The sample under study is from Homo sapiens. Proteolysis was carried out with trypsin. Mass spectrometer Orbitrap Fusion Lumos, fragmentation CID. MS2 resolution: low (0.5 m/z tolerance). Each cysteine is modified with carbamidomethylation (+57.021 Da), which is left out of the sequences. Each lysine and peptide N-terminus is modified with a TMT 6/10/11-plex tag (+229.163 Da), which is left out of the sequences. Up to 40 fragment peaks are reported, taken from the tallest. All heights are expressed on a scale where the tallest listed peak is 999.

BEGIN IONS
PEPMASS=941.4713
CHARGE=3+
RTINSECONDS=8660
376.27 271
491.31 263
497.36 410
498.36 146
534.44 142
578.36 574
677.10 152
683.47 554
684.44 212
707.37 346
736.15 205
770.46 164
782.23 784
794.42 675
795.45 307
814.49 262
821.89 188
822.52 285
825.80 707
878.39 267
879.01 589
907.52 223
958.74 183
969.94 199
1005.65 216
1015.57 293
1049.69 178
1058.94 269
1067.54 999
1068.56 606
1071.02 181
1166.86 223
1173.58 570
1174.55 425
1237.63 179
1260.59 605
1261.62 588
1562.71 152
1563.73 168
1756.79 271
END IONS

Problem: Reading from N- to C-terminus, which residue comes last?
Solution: Lysine, K.

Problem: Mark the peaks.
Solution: 376.27 = y1, 491.31 = y2, 578.36 = y3, 707.37 = y4, 794.42 = y5, 907.52 = y6, 1067.54 = y7, 534.44 = y7(2+), 1237.63 = y9, 677.10 = y10(2+), 1562.71 = y12, 782.23 = y12(2+), 825.80 = y13(2+), 497.36 = b3, 683.47 = b5, 770.46 = b6, 1173.58 = b10, 1260.59 = b11, 736.15 = b13(2+), 821.89 = b15(2+), 878.39 = b16(2+), 958.74 = b17(2+), 1058.94 = b19(2+), 1166.86 = b21(2+), 1049.69 = b19-H2O(2+), 498.36 = b3+i, 684.44 = b5+i, 795.45 = y5+i, 1068.56 = y7+i, 1174.55 = b10+i, 1563.73 = y12+i

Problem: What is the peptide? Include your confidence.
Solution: APVSVSCGGESPLDGICLSESDK
Assignment confidence: secure
Runners-up: n/a

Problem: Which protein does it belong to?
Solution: Transforming acidic coiled-coil-containing protein 1 (TACC1, O75410), residues 581 to 603.

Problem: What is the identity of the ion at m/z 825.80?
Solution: m/z 825.80 corresponds to y13(2+), i.e. the last 13 residues (SPLDGICLSESDK), charge 2+.

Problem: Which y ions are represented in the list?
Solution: y1, y2, y3, y4, y5, y6, y7, y9, y10, y12 and y13.